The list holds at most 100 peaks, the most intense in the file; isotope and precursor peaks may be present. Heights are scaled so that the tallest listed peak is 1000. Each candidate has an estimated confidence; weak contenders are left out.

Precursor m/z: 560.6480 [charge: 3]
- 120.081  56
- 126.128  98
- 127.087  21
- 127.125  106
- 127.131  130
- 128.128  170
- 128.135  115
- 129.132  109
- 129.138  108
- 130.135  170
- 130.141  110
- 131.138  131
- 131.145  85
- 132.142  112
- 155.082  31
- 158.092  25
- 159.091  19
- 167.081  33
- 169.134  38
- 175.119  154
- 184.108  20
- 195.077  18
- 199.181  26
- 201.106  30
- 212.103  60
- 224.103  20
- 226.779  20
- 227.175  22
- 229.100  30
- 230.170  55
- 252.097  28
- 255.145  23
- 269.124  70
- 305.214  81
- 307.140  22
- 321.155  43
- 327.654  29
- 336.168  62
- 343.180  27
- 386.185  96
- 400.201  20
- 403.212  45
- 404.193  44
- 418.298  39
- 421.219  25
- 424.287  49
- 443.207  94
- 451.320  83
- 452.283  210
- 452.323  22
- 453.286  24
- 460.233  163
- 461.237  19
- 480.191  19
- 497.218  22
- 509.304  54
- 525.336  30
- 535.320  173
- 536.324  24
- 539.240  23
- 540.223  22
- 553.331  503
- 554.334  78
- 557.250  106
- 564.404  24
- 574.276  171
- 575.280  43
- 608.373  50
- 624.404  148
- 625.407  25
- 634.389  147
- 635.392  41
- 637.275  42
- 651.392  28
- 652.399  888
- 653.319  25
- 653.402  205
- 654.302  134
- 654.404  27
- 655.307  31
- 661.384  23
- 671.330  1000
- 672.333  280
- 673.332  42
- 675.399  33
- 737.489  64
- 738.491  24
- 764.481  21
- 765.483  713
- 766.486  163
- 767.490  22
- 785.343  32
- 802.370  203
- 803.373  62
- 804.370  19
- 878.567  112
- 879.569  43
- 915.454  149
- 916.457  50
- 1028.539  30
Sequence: (+304.21)-FTVLLMPNGPMR (confidence 0.99)
Mods: a TMTpro tag on the N-terminus; Monoisotopic mass: 1678.9223 Da; Precursor mass error: -0.1 ppm; Intensity explained: 90%; Bonds covered: 10 of 11; Species: Mus musculus; Order not shown by the fragments: P10-M11
Peak identities: 120.08 [Imm-F], 126.13 [tag reporter], 127.09 [int(GP-CO)], 127.13 [tag reporter], 127.13 [tag reporter], 128.13 [tag reporter], 128.14 [tag reporter], 129.13 [tag reporter], 129.14 [tag reporter], 130.14 [tag reporter], 130.14 [tag reporter], 131.14 [tag reporter], 131.15 [tag reporter], 132.14 [tag reporter], 155.08 [int(GP)], 158.09 [y(1)-NH3], 175.12 [y(1)], 184.11 [int(PN-CO)], 199.18 [int(LL-CO)], 201.11 [int(MP-CO)], 212.10 [int(PN)], 227.18 [int(LL)], 229.10 [int(MP)], 269.12 [int(PNG)], 305.21 [cleaved tag], 327.65 [y(6)-NH3(2+)], 336.17 [y(6)(2+)], 386.19 [y(3)-NH3], 403.21 [y(3)], 424.29 [a(1)], 443.21 [y(4)-NH3], 452.28 [b(1)], 453.29 [b(1) iso1], 460.23 [y(4)], 461.24 [y(4) iso1], 497.22 [int(PNGPM)], 525.34 [a(2)], 535.32 [b(2)-H2O], 536.32 [b(2)-H2O iso1], 553.33 [b(2)], 554.33 [b(2) iso1], 557.25 [y(5)-NH3], 574.28 [y(5)], 575.28 [y(5) iso1], 624.40 [a(3)], 625.41 [a(3) iso1], 634.39 [b(3)-H2O], 635.39 [b(3)-H2O iso1], 652.40 [b(3)], 653.40 [b(3) iso1], 654.30 [y(6)-NH3], 654.40 [b(3) iso2], 655.31 [y(6)-NH3 iso1], 671.33 [y(6)], 672.33 [y(6) iso1], 673.33 [y(6) iso2], 737.49 [a(4)], 738.49 [a(4) iso1], 765.48 [b(4)], 766.49 [b(4) iso1], 767.49 [b(4) iso2], 785.34 [y(7)-NH3], 802.37 [y(7)], 803.37 [y(7) iso1], 804.37 [y(7) iso2], 878.57 [b(5)], 879.57 [b(5) iso1], 915.45 [y(8)], 916.46 [y(8) iso1], 1028.54 [y(9)]

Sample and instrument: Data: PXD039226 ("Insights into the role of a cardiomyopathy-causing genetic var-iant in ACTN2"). The specimen is from Mus musculus. The study asks how the cardiomyopathy-causing Actn2 p.Met228Thr missense variant affects the developing heart, using homozygous mouse embryos, which die before birth. Ventricles from wild-type and homozygous E15.5 embryos (6 per group) were compared by TMT-labelled quantitative proteomics, multiplexed in a single run. E15.5 ventricular samples prepared and TMTpro 16-plex labelled with the EasyPep mini MS sample prep kit; LC-MS/MS on a Q Exactive HF; Proteome Discoverer 2.2 search against UniProt at 5% FDR. Sample details: strain: C57BL/6J; material: embryonic heart ventricle; time: embryonic day 15.5; multiplexed genotypes: wild type and homozygous Actn2 p.Met228Thr (6 each). enzyme=trypsin. Run on Q Exactive HF.